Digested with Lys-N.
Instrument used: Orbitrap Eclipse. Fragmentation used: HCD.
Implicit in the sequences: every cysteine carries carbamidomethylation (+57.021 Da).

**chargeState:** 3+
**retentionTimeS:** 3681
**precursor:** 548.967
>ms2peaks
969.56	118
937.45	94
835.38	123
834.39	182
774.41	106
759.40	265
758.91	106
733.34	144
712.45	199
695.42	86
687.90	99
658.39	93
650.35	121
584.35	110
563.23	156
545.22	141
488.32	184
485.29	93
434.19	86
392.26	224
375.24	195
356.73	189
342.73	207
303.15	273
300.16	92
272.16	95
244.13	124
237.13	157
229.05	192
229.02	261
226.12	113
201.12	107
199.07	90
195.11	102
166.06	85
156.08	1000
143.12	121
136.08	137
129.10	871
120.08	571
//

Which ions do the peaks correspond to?
Imm-F = 120.08, y(1) = 156.08, TV internal = 201.12, b(2)-NH3 = 226.12, GIE internal = 300.16, y(2) = 303.15, b(6)²⁺ = 356.73, y(3) = 434.19, b(9)²⁺ = 485.29, y(4)-H2O = 545.22, y(4) = 563.23, b(6)-NH3 = 695.42, b(6) = 712.45, y(6) = 733.34, y(13)²⁺ = 758.91, y(7) = 834.39

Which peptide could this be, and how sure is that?
KNIRTVVTGIEMFH 99%

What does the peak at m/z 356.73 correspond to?
The annotation at m/z 356.73 is b(6)²⁺, which stands for the first 6 residues (KNIRTV), charge 2+.

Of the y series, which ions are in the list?
y1, y2, y3, y4, y6, y7 and y13.

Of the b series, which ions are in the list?
b6 and b9.